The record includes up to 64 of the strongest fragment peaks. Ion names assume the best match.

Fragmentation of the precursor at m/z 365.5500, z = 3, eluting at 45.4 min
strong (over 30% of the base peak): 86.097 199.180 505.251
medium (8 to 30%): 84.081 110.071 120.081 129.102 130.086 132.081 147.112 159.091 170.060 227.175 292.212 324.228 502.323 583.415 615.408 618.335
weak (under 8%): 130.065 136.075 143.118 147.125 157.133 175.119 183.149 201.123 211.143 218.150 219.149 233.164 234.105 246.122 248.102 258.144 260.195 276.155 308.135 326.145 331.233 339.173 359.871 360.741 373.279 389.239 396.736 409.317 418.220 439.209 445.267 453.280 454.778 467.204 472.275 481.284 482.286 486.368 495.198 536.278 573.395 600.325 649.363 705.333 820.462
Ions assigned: 147.112 (y1+ +K), 260.195 (y2+ +I), 373.279 (y3+ +L), 486.368 (y4+ +L), 583.415 (y5+ +P), 292.212 (y5++), 360.741 (y6++ +H), 454.778 (y8++ +ST), 418.220 (b7++), 129.102 (y1-H2O+), 130.086 (y1-NH3+), 246.122 (a2+), 359.871 (prec-NH3+++), 308.135 (STH-H2O internal), 324.228 (PLL internal), 326.145 (STH internal), 84.081 (Imm-K-NH3), 86.097 (Imm-L/I), 110.071 (Imm-H), 159.091 (Imm-W)
Call: WSTHPLLIK
Probability correct: 99%
Could also be: none found
PTMs: none
Theoretical neutral mass: 1093.6284 Da
Matched intensity: 47%
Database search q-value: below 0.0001
Precursor neutral mass: 1093.628 Da

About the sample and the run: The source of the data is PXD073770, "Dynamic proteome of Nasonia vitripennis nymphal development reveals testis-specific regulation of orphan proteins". Species: Nasonia vitripennis. The proteins were cleaved with trypsin. Acquisition was done on Q Exactive HF.